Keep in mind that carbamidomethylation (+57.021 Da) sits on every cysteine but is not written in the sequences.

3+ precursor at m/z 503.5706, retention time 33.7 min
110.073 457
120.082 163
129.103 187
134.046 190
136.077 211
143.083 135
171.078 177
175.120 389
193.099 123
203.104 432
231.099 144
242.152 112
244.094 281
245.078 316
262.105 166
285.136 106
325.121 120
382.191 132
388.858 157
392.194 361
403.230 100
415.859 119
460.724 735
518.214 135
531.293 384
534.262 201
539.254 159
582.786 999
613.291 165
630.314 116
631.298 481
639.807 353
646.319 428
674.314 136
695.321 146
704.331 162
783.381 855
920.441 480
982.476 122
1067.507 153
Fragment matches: 582.786 is y9++, 783.381 is y6, 460.724 is y7++, 631.298 is y10-NH3++, 920.441 is y7, 110.073 is H immonium, 203.104 is a2, 646.319 is y5, 175.120 is y1, 531.293 is y4, 392.194 is y6++, 639.807 is y10++, 244.094 is DQ internal, 534.262 is y8++, 120.082 is F immonium, 388.858 is y9+++, 1067.507 is y8, 231.099 is b2, 674.314 is y11-H2O++, 518.214 is HHDQ internal, 382.191 is PFH internal, 242.152 is QL internal, 285.136 is FH internal, 403.230 is y3
Possible identities:
#1 [Acetyl]-TSNPFHHDQLDR (near certain, 99%)
Explained intensity: 76% | Organism: Homo sapiens | Observed mass: 1507.690 Da

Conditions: The sample analysed here came from Homo sapiens. Proteins were cut into peptides with trypsin. Tandem mass spectra were obtained by HCD.